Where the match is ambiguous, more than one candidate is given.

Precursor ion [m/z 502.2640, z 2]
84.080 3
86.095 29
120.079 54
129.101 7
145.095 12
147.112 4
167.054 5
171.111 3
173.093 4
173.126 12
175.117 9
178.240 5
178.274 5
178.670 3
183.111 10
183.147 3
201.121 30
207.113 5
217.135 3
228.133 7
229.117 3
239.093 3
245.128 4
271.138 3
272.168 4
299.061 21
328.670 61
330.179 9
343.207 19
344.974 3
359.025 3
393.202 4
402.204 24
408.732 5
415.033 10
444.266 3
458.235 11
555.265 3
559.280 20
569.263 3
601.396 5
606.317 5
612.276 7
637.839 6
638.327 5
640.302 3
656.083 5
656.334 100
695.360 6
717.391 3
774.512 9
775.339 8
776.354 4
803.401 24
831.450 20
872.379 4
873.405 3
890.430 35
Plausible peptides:
1) ISFPTDAPR (confidence 0.99)
Elemental formula: C45H70N12O14
Calculated monoisotopic mass: 1002.5134 Da
Matched intensity: 69%
Bonds covered: 8 of 8
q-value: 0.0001
Matched peaks: imm. L/I 86.10; imm. F 120.08; a2 173.13; y1 175.12; b2-H2O 183.11; b2 201.12; int. FP 245.13; y5-H2O(2+) 271.14; y2 272.17; y6(2+) 328.67; b3-H2O 330.18; y3 343.21; y7-H2O(2+) 393.20; y7(2+) 402.20; y4 458.24; y5 559.28; y6-H2O 638.33; y6 656.33; y7 803.40; y8-NH3 873.41; y8 890.43

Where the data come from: Recorded for this sample: organism: Saccharomyces cerevisiae. Protein digestion was performed with trypsin. Fragmentation technique: HCD.